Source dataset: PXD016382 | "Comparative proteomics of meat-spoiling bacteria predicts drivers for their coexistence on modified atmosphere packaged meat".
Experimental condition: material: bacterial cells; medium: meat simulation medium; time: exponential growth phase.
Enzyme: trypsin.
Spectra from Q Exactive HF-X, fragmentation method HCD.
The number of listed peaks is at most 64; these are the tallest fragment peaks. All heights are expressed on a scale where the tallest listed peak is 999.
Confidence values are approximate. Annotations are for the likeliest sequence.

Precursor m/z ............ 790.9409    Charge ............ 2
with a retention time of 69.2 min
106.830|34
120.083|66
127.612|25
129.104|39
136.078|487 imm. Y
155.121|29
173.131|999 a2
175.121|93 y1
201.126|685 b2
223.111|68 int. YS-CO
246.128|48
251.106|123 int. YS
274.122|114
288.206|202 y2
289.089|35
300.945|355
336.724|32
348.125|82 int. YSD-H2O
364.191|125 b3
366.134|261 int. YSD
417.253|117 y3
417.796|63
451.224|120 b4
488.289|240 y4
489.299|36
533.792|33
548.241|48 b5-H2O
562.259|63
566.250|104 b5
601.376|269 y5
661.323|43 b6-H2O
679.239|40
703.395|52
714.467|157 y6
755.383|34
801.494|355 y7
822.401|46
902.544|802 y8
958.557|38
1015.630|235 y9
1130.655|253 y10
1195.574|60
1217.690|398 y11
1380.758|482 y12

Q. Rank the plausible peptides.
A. TVYSDITSLLAEIR
Conf.: very high
Also possible: none

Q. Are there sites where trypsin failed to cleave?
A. No missed sites.

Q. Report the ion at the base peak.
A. Peak at m/z 173.131, assigned a2: the first 2 residues (TV), charge 1+, minus CO.

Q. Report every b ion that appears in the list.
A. b2, b3, b4 and b5.

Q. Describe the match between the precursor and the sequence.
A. The calculated value is m/z 790.9301, and the resulting error is +13.6 ppm.